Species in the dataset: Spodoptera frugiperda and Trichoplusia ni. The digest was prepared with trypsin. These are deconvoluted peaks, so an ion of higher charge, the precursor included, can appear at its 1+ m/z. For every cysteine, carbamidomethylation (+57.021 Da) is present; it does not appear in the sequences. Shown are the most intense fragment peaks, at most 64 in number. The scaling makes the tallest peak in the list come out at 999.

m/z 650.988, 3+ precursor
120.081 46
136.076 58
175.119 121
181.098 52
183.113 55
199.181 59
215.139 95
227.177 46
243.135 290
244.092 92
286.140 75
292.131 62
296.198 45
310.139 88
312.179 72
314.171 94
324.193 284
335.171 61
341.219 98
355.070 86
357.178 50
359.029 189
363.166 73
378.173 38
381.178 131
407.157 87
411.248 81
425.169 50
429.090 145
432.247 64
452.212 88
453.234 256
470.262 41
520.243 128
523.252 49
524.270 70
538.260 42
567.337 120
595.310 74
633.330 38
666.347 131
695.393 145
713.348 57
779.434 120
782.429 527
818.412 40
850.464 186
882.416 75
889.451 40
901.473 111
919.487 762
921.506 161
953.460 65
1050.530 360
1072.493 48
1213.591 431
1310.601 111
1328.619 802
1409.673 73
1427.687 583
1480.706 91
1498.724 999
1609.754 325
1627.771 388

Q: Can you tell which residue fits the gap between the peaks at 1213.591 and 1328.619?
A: Spacing 115.028 -> aspartate (D), residue mass 115.027.

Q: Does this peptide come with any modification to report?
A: Yes, as follows: cyclisation to pyroglutamate on the N-terminus.

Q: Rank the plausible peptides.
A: (-17.03)-QVLEAVDYMHSQGVVHR
Posterior probability: 99%

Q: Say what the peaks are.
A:
175.119 → y1
312.179 → y2
411.248 → y3
567.337 → y5
695.393 → y6
782.429 → y7
919.487 → y8
1050.530 → y9
1213.591 → y10
1328.619 → y11
1427.687 → y12
1498.724 → y13
1627.771 → y14
324.193 → b3
453.234 → b4
524.270 → b5
901.473 → y8-H2O
1310.601 → y11-H2O
1409.673 → y12-H2O
1480.706 → y13-H2O
1609.754 → y14-H2O
183.113 → a2
296.198 → a3
215.139 → int LE-CO
243.135 → int LE
286.140 → int AVD
314.171 → int LEA
136.076 → immonium Y

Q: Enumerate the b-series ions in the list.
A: b3, b4 and b5.

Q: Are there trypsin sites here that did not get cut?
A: No site was missed.

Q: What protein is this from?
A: Calcium/calmodulin-dependent protein kinase type 1 (LOC118282113, A0A9R0DKQ8, Spodoptera frugiperda), residues 217 to 233; it is shared, with other genes numbering 2.

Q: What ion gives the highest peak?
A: The annotation at m/z 1498.724 is y13, which stands for the last 13 residues (AVDYMHSQGVVHR), charge 1+.